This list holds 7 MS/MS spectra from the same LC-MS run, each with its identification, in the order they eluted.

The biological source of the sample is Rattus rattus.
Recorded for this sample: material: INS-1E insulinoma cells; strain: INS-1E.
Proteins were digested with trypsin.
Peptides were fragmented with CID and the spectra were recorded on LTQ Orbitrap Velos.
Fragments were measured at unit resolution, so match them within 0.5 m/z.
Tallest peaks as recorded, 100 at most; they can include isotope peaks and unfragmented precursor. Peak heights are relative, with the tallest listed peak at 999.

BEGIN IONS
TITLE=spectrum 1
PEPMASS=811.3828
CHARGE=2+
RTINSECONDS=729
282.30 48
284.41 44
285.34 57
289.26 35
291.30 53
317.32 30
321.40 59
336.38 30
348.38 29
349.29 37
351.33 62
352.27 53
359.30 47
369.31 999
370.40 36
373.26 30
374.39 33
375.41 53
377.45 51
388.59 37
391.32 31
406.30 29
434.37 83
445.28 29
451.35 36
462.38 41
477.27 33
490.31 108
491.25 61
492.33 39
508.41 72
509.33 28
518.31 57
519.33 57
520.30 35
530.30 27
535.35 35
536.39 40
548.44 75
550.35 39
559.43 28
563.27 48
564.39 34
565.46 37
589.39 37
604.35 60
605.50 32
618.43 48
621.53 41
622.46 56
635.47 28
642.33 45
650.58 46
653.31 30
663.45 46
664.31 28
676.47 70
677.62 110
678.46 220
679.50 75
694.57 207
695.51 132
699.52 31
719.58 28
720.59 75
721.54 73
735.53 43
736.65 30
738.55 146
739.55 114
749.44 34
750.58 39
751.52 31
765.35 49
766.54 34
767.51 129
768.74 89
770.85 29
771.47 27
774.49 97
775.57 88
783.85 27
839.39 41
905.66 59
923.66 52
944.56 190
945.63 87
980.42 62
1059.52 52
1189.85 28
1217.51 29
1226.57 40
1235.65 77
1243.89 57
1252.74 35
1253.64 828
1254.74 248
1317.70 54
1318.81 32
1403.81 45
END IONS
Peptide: [iTRAQ8plex]-EEDSSAGTGDPPR (99%)
Intensity explained: 42%
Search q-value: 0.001
Annotation: 369.31 y3+, 1253.64 b10+, 1254.74 b10+ isotope, 678.46 b3+, 944.56 y10+, 945.63 y10+ isotope, 434.37 b1+, 1235.65 b10-H2O+, 679.50 b3+ isotope, 351.33 y3-H2O+, 923.66 b6+, 1059.52 y11+, 642.33 y6+, 370.40 y3+ isotope, 535.35 a2+, 699.52 y7+, 406.30 a1+

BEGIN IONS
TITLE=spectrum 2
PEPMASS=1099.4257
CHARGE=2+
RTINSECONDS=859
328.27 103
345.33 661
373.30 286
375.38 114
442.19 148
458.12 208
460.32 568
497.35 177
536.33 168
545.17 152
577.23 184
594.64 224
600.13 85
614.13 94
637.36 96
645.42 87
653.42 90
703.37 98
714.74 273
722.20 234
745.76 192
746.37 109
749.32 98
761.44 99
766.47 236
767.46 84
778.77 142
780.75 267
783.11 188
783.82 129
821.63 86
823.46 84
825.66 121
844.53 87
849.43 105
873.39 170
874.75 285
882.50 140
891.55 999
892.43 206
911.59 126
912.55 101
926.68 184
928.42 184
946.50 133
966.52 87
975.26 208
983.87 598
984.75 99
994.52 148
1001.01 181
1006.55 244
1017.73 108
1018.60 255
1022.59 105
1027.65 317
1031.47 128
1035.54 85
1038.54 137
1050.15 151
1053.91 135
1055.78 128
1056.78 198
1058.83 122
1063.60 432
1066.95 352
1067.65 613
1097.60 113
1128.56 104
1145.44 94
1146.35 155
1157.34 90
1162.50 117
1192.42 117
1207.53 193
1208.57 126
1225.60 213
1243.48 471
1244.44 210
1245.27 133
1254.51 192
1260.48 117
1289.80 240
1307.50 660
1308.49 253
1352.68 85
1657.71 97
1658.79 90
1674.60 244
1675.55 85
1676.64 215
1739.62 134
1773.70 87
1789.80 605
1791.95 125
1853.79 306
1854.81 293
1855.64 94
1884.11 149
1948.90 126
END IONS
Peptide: [Acetyl]-SNGYEDHM[Oxidation]AEDC[Carbamidomethyl]RDDIGR (90%)
Intensity explained: 28%
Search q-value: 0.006
Annotation: 891.55 y7+, 345.33 y3+, 1307.50 b11+, 983.87 b16++, 460.32 y4+, 1063.60 b9+, 1853.79 b15+, 1854.81 b15+ isotope, 1308.49 b11+ isotope, 1006.55 y8+, 892.43 y7+ isotope, 1948.90 b16-H2O+, 1192.42 b10+, 328.27 y3-NH3+

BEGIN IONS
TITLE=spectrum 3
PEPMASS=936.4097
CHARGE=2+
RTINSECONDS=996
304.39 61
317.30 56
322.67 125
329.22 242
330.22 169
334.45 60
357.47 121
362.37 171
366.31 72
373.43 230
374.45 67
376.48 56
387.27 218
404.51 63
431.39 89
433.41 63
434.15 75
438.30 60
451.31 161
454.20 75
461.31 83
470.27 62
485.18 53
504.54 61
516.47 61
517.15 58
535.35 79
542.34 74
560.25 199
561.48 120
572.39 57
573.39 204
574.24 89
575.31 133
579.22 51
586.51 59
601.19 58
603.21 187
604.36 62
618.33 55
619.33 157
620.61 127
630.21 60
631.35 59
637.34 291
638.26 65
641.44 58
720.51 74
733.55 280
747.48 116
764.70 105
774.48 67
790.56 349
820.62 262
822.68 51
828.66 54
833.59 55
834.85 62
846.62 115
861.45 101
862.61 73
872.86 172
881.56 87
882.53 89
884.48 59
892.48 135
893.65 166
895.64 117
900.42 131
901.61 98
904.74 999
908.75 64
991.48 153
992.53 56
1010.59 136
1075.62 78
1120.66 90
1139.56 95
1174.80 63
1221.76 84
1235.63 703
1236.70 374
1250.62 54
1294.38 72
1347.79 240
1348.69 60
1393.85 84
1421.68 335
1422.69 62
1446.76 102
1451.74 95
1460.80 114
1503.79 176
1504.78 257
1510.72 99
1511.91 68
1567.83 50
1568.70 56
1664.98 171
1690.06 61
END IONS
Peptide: [iTRAQ8plex]-GIEEEEEDGEM[Oxidation]RE (99%)
Intensity explained: 27%
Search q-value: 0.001
Annotation: 1235.63 b8+, 1236.70 b8+ isotope, 1421.68 b10+, 637.34 y5+, 733.55 b4+, 362.37 b1+, 451.31 y3+, 619.33 y5-H2O+, 991.48 b6+, 1510.72 y12+, 1139.56 y9+, 1120.66 b7+, 434.15 y3-NH3+, 1511.91 y12+ isotope, 638.26 y5+ isotope, 1422.69 b10+ isotope, 334.45 a1+, 586.51 b3-H2O+, 1568.70 b11+, 1250.62 y10-H2O+

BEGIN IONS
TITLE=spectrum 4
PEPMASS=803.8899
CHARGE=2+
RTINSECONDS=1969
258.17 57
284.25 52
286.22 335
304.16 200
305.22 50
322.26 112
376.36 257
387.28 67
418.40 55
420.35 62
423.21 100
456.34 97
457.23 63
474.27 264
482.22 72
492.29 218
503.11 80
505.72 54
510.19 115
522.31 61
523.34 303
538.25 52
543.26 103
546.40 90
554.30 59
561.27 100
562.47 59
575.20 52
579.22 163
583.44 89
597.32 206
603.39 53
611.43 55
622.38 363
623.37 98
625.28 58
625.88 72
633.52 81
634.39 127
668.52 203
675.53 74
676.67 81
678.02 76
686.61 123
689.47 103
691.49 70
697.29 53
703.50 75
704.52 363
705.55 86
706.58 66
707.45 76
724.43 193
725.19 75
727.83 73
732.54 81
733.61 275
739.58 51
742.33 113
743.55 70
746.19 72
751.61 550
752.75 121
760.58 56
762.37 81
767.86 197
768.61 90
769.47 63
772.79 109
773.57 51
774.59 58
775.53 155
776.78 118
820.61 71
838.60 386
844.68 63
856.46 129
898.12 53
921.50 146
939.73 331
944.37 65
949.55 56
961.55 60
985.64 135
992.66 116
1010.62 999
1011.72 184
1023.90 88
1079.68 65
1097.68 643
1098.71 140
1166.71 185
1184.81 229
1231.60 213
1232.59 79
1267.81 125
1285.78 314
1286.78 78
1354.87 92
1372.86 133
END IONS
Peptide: [iTRAQ8plex]-AFVESTASSTSES (99%)
Intensity explained: 56%
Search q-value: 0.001
Annotation: 1010.62 b7+, 1097.68 b8+, 751.61 b4+, 838.60 b5+, 622.38 b3+, 939.73 b6+, 1285.78 b10+, 523.34 b2+, 733.61 b4-H2O+, 376.36 b1+, 1184.81 b9+, 492.29 y5-H2O+, 1231.60 y12+, 597.32 y6+, 668.52 y7+, 1166.71 b9-H2O+, 1011.72 b7+ isotope, 921.50 b6-H2O+, 1098.71 b8+ isotope, 985.64 y10+, 1372.86 b11+, 856.46 y9+, 1267.81 b10-H2O+, 752.75 b4+ isotope, 992.66 b7-H2O+, 510.19 y5+, 322.26 y3+, 423.21 y4+, 623.37 b3+ isotope, 1354.87 b11-H2O+, 1232.59 y12+ isotope, 1286.78 b10+ isotope, 820.61 b5-H2O+, 1079.68 b8-H2O+

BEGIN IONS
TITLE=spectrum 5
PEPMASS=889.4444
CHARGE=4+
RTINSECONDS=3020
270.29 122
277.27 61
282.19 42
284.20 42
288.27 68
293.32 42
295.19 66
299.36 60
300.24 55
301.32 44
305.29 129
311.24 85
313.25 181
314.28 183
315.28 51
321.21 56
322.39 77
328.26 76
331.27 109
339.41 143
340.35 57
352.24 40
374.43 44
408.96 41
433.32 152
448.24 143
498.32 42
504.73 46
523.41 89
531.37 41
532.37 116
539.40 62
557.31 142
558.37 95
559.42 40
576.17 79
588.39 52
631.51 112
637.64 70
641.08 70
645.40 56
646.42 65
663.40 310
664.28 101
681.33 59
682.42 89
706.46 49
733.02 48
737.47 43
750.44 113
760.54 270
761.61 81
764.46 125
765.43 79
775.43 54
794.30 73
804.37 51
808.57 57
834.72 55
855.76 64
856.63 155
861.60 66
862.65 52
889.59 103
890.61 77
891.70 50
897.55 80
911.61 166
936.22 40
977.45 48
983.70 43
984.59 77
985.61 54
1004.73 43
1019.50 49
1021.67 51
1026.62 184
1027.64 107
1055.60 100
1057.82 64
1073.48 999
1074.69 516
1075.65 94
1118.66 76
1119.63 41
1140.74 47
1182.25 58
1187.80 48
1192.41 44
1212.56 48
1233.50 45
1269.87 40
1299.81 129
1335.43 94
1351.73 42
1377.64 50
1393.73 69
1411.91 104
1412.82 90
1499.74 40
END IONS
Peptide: [iTRAQ8plex]-QVVEEPSPQLPADQFSPEFVDFTSQC[Carbamidomethyl]LR (90%)
Intensity explained: 39%
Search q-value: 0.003
Annotation: 1073.48 b7+, 663.40 y5+, 760.54 b4+, 1026.62 y8+, 911.61 y7+, 433.32 b1+, 448.24 y3+, 764.46 y6+, 270.29 y2-H2O+, 532.37 b2+, 631.51 b3+, 1027.64 y8+ isotope, 1411.91 b10+, 664.28 y5+ isotope, 1055.60 b7-H2O+, 1412.82 b10+ isotope, 761.61 b4+ isotope, 765.43 y6+ isotope, 288.27 y2+, 861.60 a5+, 646.42 y5-NH3+, 645.40 y5-H2O+

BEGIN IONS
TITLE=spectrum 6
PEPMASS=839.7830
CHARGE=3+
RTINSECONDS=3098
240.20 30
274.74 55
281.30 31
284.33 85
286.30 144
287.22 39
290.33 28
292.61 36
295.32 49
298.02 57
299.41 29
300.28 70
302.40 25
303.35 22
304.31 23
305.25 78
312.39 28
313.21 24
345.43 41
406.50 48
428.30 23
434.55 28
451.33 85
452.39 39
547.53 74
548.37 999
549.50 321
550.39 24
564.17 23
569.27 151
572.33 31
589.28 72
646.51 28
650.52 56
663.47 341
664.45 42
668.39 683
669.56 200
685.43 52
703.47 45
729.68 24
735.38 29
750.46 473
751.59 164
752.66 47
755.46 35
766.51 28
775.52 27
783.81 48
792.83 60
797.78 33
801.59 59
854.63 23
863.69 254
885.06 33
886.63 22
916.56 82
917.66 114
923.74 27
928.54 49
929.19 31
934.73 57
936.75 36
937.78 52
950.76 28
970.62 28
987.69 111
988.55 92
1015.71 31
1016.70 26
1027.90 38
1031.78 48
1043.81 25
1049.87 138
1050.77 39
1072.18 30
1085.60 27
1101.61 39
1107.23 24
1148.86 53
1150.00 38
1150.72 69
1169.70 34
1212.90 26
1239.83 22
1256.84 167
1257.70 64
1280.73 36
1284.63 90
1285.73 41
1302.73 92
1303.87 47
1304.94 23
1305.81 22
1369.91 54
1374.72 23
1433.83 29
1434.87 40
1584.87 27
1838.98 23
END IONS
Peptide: [iTRAQ8plex]-TYVPDGFGDIVDALSDPK[iTRAQ8plex] (99%)
Intensity explained: 50%
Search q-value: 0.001
Annotation: 548.37 y2+, 668.39 b3+, 750.46 y4+, 663.47 y3+, 549.50 y2+ isotope, 863.69 y5+, 669.56 b3+ isotope, 751.59 y4+ isotope, 569.27 b2+, 451.33 y1+, 916.56 y6-H2O+ or y15-H2O++, 274.74 y2++, 685.43 b10++, 664.45 y3+ isotope, 1433.83 y11+

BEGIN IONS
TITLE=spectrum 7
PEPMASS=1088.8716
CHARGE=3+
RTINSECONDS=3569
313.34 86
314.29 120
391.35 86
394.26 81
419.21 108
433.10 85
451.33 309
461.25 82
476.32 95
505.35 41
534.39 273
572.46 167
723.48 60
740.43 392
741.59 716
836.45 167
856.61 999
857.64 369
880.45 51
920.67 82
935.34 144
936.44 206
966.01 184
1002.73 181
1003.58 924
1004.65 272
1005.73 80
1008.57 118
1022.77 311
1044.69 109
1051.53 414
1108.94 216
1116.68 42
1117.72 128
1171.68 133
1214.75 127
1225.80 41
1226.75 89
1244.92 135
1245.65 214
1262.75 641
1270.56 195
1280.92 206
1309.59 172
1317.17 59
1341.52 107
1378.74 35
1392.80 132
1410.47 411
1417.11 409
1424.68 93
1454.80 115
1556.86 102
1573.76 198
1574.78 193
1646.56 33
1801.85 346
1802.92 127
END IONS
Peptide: [iTRAQ8plex]-TVGM[Oxidation]VAGDEETYEVFAELFDPVIQER (99%)
Intensity explained: 61%
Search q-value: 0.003
Annotation: 856.61 y7+, 1003.58 y8+, 741.59 y6+, 1262.75 b20++, 1051.53 b8+, 1410.47 b11+, 1417.11 b23++, 857.64 y7+ isotope, 1801.85 b14+, 534.39 a3+, 1004.65 y8+ isotope, 1245.65 y10+, 936.44 b7+, 1573.76 b12+, 1574.78 b12+ isotope, 966.01 b15-H2O++, 1309.59 b10+, 1392.80 b11-H2O+, 1802.92 b14+ isotope, 723.48 y6-H2O+, 1116.68 y9+, 505.35 b2+